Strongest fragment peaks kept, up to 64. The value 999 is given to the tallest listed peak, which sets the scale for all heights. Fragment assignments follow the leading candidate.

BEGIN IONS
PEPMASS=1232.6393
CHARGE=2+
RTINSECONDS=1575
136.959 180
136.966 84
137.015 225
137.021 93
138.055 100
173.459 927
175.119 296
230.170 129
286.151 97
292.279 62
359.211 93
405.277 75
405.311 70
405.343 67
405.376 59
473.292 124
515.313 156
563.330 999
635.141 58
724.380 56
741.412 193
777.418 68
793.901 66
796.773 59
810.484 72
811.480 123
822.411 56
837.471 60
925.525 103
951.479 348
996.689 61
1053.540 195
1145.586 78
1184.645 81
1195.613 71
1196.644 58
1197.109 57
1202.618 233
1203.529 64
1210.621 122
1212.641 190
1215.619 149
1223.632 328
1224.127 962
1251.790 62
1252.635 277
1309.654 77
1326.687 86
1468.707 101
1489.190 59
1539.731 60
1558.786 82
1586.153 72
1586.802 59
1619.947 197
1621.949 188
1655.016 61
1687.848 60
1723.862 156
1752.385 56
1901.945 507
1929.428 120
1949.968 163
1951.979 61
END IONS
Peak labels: 175.119 y1; 230.170 cleaved tag; 286.151 y2-17; 359.211 b1; 515.313 b2; 563.330 y4; 724.380 b4-17; 741.412 b4; 777.418 y6; 793.901 b13^2; 837.471 b5-17; 925.525 b6; 951.479 b16^2; 1053.540 y19^2; 1145.586 b19^2; 1184.645 a9; 1195.613 y10; 1212.641 b9; 1223.632 parent-18^2; 1224.127 parent-17^2; 1252.635 y11; 1309.654 b11-17; 1326.687 b11; 1468.707 y13; 1539.731 y14; 1586.802 b13; 1687.848 b14; 1723.862 y16; 1901.945 b16; 1949.968 y18
What it could be:
- (tmt)-ERPELAASEGGPYTVDFLQR | secure, 99%
Mods: a TMT 6/10/11-plex tag on the N-terminus
Formula: C106[13C]4H171N28[15N]O35
Theoretical neutral mass: 2463.2597 Da
Mass error: +1.8 ppm
Share of listed intensity explained: 60%
Species: Homo sapiens
Residues the ladder does not order: P3-E4, L5-A6, S8-E9, P12-Y13, V15-D16, F17-Q19

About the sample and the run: The sample analysed here came from Homo sapiens. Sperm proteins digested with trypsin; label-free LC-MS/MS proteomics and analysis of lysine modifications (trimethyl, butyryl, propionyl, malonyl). Sample conditions: material: sperm from semen; clinical group: normal. Protein digestion was performed with trypsin. Recorded with HCD fragmentation (instrument: Orbitrap Fusion).